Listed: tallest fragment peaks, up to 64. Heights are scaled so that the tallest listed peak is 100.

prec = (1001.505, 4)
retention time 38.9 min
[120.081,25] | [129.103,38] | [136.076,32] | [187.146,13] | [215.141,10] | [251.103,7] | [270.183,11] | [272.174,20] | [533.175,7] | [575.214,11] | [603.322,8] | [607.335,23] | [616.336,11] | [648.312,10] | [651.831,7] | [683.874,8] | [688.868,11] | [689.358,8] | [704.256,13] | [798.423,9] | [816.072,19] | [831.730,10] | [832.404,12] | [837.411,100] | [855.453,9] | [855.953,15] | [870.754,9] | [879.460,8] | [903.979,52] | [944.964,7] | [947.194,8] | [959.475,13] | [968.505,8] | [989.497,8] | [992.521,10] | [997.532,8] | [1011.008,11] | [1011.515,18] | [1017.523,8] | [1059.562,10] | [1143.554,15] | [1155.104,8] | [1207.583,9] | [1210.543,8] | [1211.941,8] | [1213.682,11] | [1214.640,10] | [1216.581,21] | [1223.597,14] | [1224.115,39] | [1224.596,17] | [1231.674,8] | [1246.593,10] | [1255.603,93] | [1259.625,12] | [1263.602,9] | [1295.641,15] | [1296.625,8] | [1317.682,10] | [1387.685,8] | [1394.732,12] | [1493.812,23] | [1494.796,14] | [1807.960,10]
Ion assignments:
| m/z | ion |
|---|---|
| 272.174 | y2 |
| 855.453 | y14 2+ |
| 903.979 | y15 2+ |
| 968.505 | y16 2+ |
| 1255.603 | y22 2+ |
| 837.411 | y22 3+ |
| 215.141 | b2 |
| 1231.674 | b11 |
| 616.336 | b11 2+ |
| 1394.732 | b12 |
| 1493.812 | b13 |
| 798.423 | y13-NH3 2+ |
| 1246.593 | y22-H2O 2+ |
| 1296.625 | y23-NH3 2+ |
| 1213.682 | b11-H2O |
| 1214.640 | b11-NH3 |
| 607.335 | b11-H2O 2+ |
| 688.868 | b12-H2O 2+ |
| 689.358 | b12-NH3 2+ |
| 187.146 | a2 |
| 251.103 | int SY |
| 575.214 | int PGASM[Oxidation]D |
| 120.081 | imm. F |
| 136.076 | imm. Y |
| 855.953 | y14 2+ 13C |
Proposed peptides:
1. TIGQKLQDLFSYVPGASM[Oxidation]DEPPPLTTYKEHELEPR	tentative, 60%
Neutral mass: 4001.991 Da

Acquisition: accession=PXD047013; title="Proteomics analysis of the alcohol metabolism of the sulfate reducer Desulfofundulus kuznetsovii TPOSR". The analysed material came from Desulfofundulus sp. TPOSR. Recorded for this sample: strain: TPOSR (DSM 110707); genome: GCF_011393055.1; material: cells; treatment: lactate (20 mM) as electron donor; time: mid-exponential phase. Protein cleavage by trypsin. Instrument: Orbitrap Exploris 480, HCD.